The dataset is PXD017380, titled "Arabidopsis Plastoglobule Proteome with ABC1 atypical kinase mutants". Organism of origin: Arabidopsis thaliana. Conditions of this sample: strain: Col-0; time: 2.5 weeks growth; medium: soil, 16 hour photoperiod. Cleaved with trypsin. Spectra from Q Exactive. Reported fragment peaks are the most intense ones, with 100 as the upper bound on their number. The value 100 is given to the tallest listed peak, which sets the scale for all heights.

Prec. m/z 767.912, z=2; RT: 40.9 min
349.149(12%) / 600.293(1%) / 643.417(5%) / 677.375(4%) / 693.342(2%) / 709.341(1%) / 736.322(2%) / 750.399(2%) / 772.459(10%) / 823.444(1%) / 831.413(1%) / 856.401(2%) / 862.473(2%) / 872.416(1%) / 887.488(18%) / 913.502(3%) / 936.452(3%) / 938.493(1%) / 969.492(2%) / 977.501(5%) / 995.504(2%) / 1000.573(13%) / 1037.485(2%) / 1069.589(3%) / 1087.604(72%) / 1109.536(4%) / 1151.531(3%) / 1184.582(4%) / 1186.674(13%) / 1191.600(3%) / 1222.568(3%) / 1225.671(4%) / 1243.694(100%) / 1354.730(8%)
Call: YQGVSLDELEILR
Certainty: 0.99
Formula: C68H111N17O23
Calculated monoisotopic mass: 1533.8039 Da
Explained intensity: 82%
Neutral mass: 1533.809 Da
What each peak is: b3 at 349.149 | y5 at 643.417 | y12-H2O++ at 677.375 | y6 at 772.459 | y7 at 887.488 | y8 at 1000.573 | y9-H2O at 1069.589 | y9 at 1087.604 | y10 at 1186.674 | y11 at 1243.694 | y12-NH3 at 1354.730